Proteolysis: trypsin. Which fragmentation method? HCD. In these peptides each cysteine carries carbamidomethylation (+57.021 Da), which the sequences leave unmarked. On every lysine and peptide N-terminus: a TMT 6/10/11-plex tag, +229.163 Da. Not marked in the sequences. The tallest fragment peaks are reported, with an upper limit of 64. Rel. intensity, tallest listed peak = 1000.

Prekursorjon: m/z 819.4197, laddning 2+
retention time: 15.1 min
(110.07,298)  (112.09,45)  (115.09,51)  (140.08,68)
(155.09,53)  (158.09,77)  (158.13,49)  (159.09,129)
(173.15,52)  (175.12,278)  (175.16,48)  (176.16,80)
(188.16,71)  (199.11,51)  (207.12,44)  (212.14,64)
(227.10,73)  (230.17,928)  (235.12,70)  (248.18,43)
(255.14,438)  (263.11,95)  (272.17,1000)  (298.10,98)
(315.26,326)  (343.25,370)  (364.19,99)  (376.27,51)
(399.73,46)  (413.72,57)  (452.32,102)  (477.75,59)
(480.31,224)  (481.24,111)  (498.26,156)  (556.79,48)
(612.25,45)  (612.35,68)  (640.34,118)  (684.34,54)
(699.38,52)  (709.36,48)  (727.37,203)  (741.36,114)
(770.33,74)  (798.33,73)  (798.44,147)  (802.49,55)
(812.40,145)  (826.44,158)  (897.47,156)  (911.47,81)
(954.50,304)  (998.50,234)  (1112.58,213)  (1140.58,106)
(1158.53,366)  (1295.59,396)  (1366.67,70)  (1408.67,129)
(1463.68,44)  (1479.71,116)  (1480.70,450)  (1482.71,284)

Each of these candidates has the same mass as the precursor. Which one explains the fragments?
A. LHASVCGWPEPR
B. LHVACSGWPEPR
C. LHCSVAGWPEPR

LHCSVAGWPEPR, choice C.

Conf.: very high
Ions assigned: immonium H = 110.07; immonium R-NH3 = 112.09; y1-NH3 = 158.09; immonium W = 159.09; y1 = 175.12; int PE-CO = 199.11; int PE = 227.10; cleaved tag = 230.17; y2-NH3 = 255.14; y2 = 272.17; int HC = 298.10; a1 = 315.26; b1 = 343.25; a2 = 452.32; b7^2+ = 477.75; b2 = 480.31; y4-NH3 = 481.24; y4 = 498.26; a3 = 612.35; b3 = 640.34; y5 = 684.34; a4 = 699.38; b4-H2O = 709.36; b4 = 727.37; y6 = 741.36; a5 = 798.44; y7 = 812.40; b5 = 826.44; b6 = 897.47; y8 = 911.47; b7 = 954.50; y9 = 998.50; a8 = 1112.58; b8 = 1140.58; y10 = 1158.53; y11 = 1295.59; b10 = 1366.67